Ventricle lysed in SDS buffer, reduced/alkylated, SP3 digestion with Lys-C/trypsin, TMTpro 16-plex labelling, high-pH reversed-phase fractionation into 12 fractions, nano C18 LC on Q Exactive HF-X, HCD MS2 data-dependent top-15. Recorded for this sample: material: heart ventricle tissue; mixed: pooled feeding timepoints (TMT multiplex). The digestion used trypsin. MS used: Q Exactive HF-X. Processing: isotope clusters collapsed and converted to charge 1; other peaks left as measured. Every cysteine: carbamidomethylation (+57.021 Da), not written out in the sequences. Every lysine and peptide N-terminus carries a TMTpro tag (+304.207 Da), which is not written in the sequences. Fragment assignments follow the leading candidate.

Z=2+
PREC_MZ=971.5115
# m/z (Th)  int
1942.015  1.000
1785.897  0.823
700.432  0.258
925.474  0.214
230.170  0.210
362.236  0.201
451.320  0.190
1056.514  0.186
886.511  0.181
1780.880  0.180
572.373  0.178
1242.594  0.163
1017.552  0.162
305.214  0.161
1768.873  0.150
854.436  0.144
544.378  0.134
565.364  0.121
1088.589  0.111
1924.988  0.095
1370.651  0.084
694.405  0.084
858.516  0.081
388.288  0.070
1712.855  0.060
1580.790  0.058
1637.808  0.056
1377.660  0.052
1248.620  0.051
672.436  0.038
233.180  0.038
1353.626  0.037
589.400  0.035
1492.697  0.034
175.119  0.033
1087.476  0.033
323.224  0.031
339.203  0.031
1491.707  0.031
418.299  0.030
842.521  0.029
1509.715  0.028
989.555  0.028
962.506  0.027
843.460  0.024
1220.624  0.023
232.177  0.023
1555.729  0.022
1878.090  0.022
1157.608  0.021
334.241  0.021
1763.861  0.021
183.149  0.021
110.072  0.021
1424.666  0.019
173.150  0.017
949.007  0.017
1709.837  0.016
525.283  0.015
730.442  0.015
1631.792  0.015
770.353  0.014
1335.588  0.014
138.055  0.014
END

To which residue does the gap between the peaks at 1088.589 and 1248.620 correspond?
Gap: 160.031 | Match: cysteine (C) with carbamidomethylation | Residue mass: 160.031

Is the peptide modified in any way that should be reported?
Negative.

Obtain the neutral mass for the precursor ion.
1941.008 Da, calculated as (m/z − 1.00728) × 2.

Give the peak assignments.
305.214 [whole tag], 334.241 [a1], 339.203 [int PIQ], 362.236 [b1], 451.320 [y1], 525.283 [int PIQW], 544.378 [a3], 565.364 [y2], 572.373 [b3], 672.436 [a4], 694.405 [y3], 700.432 [b4], 854.436 [y4], 858.516 [a5], 886.511 [b5], 925.474 [y5], 962.506 [parent-H2O(2+)], 989.555 [a6], 1017.552 [b6], 1056.514 [y6], 1088.589 [b7], 1220.624 [a8], 1242.594 [y7], 1248.620 [b8], 1353.626 [y8-NH3], 1370.651 [y8], 1377.660 [b9], 1491.707 [b10], 1580.790 [y10], 1942.015 [parent]

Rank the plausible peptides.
{"GPIQWMACENK": "almost certain"}

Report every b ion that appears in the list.
b1, b3, b4, b5, b6, b7, b8, b9 and b10.

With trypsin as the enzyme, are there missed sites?
No site was missed.

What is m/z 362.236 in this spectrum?
At m/z 362.236: b1, corresponding to the first residue (G), charge 1+.

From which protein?
Voltage-dependent calcium channel subunit alpha-2/delta-1 (CACNA2D1, A0A9F2WE81), residues 316 to 326.